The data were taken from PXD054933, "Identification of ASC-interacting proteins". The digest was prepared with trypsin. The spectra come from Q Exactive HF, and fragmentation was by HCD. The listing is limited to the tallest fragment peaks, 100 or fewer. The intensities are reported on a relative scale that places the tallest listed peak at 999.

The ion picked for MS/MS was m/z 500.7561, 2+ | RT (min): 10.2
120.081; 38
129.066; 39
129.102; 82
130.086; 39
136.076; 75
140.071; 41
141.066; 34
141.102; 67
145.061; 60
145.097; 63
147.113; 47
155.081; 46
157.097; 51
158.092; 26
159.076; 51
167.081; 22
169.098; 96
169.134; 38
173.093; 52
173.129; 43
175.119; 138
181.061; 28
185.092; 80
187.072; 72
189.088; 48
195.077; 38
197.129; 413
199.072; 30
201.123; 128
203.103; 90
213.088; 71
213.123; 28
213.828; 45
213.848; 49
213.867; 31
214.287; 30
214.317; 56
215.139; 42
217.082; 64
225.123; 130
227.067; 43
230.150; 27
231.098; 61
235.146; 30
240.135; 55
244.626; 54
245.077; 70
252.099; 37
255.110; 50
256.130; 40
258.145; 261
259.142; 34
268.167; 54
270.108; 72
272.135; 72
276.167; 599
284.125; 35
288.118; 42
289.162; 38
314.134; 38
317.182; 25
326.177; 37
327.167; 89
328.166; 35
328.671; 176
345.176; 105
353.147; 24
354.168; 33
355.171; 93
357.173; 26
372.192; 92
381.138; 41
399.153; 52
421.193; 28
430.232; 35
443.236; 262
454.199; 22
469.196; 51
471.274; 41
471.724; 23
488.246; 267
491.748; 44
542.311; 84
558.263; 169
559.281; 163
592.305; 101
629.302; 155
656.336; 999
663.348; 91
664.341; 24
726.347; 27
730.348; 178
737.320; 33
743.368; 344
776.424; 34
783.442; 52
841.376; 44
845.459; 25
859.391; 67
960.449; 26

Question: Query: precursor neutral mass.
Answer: Multiplying (m/z − 1.00728) by 2 gives a neutral mass of 999.498 Da.

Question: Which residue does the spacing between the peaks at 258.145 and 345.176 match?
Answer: Observed difference: 87.031. Matching residue: serine (S). Residue mass: 87.032.

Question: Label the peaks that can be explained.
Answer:
  175.119 y(1)
  276.167 y(2)
  488.246 y(4)
  559.281 y(5)
  656.336 y(6)
  328.671 y(6)^2+
  743.368 y(7)
  372.192 y(7)^2+
  145.061 b(2)
  258.145 b(3)
  345.176 b(4)
  158.092 y(1)-17
  259.142 y(2)-17
  726.347 y(7)-17
  240.135 b(3)-18
  327.167 b(4)-18
  592.305 b(7)-18
  230.150 a(3)
  317.182 a(4)
  491.748 p-18^2+
  141.102 int. PA-28
  157.097 int. SP-28
  167.081 int. SP-18
  169.098 int. PA
  173.129 int. LS-28
  185.092 int. SP
  189.088 int. DT-28
  199.072 int. DT-18
  201.123 int. LS
  213.088 int. PD
  217.082 int. DT
  256.130 int. SPA
  284.125 int. APD
  314.134 int. PDT

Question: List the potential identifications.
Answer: SGLSPAPDTR
Probability correct: 99%

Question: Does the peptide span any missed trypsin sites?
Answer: None.

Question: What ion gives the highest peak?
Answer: Peak m/z 656.336 -> y(6): the last 6 residues (PAPDTR), charge 1+.

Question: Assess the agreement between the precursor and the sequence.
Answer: Calculation gives m/z 500.7565, hence an error of -0.9 ppm.